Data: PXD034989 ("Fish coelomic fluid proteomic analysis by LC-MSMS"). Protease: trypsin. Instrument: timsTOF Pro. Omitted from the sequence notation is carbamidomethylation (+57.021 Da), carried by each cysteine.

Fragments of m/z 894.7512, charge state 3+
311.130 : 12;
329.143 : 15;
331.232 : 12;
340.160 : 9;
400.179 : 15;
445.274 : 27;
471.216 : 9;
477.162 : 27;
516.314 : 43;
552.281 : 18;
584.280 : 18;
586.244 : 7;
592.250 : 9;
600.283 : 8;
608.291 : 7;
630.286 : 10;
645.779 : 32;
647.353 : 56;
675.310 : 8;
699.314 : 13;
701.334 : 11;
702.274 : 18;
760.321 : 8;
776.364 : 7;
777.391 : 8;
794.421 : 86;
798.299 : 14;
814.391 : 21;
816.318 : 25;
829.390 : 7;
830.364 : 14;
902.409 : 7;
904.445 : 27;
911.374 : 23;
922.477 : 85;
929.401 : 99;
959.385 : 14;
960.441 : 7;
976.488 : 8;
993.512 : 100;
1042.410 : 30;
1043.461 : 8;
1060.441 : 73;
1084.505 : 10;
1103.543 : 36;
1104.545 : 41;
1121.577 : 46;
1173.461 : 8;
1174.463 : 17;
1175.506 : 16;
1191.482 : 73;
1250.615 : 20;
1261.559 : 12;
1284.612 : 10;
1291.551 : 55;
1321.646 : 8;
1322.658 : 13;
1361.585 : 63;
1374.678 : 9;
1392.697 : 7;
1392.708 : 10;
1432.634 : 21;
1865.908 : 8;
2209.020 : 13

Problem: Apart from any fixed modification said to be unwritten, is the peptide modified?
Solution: No, none.

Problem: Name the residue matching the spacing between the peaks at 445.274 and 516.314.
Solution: Subtraction gives 71.040, which matches the residue mass of alanine (A) (71.037).

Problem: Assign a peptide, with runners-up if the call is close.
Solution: TMEDPQNLMMVAAEQAQFMANLAK [99%]

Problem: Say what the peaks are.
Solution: {"329.143": "int(AEQ)", "331.232": "y3", "340.160": "int(PQN)", "400.179": "int(AAEQ)", "445.274": "y4", "477.162": "b4", "516.314": "y5", "647.353": "y6", "702.274": "b6", "777.391": "y7-NH3", "794.421": "y7", "798.299": "b7-H2O", "816.318": "b7", "922.477": "y8", "929.401": "b8", "976.488": "y9-NH3", "993.512": "y9", "1060.441": "b9", "1103.543": "y20++", "1104.545": "y10-NH3", "1121.577": "y10", "1173.461": "b10-H2O", "1174.463": "b10-NH3", "1191.482": "b10", "1250.615": "y11", "1321.646": "y12", "1361.585": "b12", "1374.678": "y13-H2O", "1392.697": "y13", "1432.634": "b13"}

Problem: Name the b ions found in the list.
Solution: b4, b6, b7, b8, b9, b10, b12 and b13.